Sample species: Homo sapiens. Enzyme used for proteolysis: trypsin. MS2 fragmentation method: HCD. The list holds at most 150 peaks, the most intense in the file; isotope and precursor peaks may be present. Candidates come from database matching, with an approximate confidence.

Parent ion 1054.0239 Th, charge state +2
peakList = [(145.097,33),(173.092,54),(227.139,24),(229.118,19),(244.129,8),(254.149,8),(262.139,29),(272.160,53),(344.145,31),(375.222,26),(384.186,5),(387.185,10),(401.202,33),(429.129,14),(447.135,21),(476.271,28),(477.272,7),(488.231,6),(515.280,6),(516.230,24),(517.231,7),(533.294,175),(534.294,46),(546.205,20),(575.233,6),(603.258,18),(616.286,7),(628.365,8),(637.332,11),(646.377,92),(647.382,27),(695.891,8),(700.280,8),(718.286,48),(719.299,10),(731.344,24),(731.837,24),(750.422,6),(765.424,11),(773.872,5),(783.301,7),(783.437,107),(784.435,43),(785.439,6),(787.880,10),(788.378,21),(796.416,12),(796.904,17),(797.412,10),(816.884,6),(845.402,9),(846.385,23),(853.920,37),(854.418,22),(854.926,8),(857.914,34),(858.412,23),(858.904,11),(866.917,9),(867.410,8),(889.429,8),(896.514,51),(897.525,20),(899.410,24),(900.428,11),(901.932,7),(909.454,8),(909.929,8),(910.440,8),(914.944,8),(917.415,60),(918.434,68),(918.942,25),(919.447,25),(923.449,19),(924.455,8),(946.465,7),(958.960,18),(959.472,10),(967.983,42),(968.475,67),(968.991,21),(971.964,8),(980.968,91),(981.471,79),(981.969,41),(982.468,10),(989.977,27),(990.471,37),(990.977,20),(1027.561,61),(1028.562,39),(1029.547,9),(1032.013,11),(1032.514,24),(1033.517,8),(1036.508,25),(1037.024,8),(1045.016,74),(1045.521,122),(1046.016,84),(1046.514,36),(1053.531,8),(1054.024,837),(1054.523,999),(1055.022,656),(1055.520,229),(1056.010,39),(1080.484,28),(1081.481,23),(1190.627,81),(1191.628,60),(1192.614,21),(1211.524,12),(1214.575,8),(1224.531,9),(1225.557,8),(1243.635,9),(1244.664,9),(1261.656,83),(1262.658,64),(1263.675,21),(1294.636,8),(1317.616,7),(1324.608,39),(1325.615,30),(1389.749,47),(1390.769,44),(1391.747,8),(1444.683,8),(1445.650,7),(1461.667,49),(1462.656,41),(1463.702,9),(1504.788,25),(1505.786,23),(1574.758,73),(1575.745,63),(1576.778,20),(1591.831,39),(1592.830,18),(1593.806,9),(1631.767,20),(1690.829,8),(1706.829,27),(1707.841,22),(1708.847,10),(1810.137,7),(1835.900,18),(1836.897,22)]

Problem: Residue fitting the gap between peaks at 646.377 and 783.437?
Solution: Gap 137.060: histidine (H), residue mass 137.059.

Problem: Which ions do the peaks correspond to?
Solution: 145.097 (a2), 173.092 (b2), 229.118 (int(VE)), 244.129 (y2-H2O), 254.149 (b3-H2O), 262.139 (y2), 272.160 (b3), 344.145 (int(VED)), 375.222 (y3), 387.185 (int(GTLD)), 401.202 (b4), 447.135 (int(EDSD)), 476.271 (y4), 477.272 (y4 M+1), 515.280 (y5-H2O), 516.230 (b5), 517.231 (b5 M+1), 533.294 (y5), 534.294 (y5 M+1), 603.258 (b6), 628.365 (y6-H2O), 646.377 (y6), 647.382 (y6 M+1), 700.280 (b7-H2O), 718.286 (b7), 731.344 (b13 2+), 765.424 (y7-H2O), 783.437 (y7), 784.435 (y7 M+1), 785.439 (y7 M+2), 787.880 (b14 2+), 796.416 (y14 2+), 845.402 (y15-NH3 2+), 846.385 (b8), 853.920 (y15 2+), 854.418 (y15 2+ M+1), 854.926 (y15 2+ M+2), 857.914 (b16-H2O 2+), 858.412 (b16-H2O 2+ M+1), 866.917 (b16 2+), 889.429 (a9), 896.514 (y8), 897.525 (y8 M+1), 899.410 (b9-H2O), 909.454 (y16-H2O 2+), 909.929 (y16-NH3 2+), 914.944 (b17-NH3 2+), 917.415 (b9), 918.434 (y16 2+), 918.942 (y16 2+ M+1), 919.447 (y16 2+ M+2), 923.449 (b17 2+), 958.960 (y17-H2O 2+), 967.983 (y17 2+), 971.964 (b18-H2O 2+), 980.968 (b18 2+), 981.471 (b18 2+ M+1), 981.969 (b18 2+ M+2), 982.468 (b18 2+ M+3), 1027.561 (y9), 1028.562 (y9 M+1), 1045.016 (precursor-H2O 2+), 1045.521 (precursor-NH3 2+), 1046.016 (precursor-NH3 2+ M+1), 1046.514 (precursor-NH3 2+ M+2), 1054.024 (precursor 2+), 1054.523 (precursor 2+ M+1), 1055.022 (precursor 2+ M+2), 1055.520 (precursor 2+ M+3), 1080.484 (b10), 1081.481 (b10 M+1), 1190.627 (y10), 1191.628 (y10 M+1), 1211.524 (b11), 1243.635 (y11-H2O), 1261.656 (y11), 1262.658 (y11 M+1), 1324.608 (b12), 1325.615 (b12 M+1), 1389.749 (y12), 1461.667 (b13), 1504.788 (y13), 1505.786 (y13 M+1), 1574.758 (b14), 1591.831 (y14), 1592.830 (y14 M+1), 1631.767 (b15), 1706.829 (y15), 1707.841 (y15 M+1), 1708.847 (y15 M+2), 1835.900 (y16), 1836.897 (y16 M+1)

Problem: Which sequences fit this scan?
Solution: TAVEDSDKAYMLHIGTLDK, secure, 99%

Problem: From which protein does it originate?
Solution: Proline-serine-threonine phosphatase-interacting protein 2 (PSTPIP2, Q9H939), residues 182 to 200.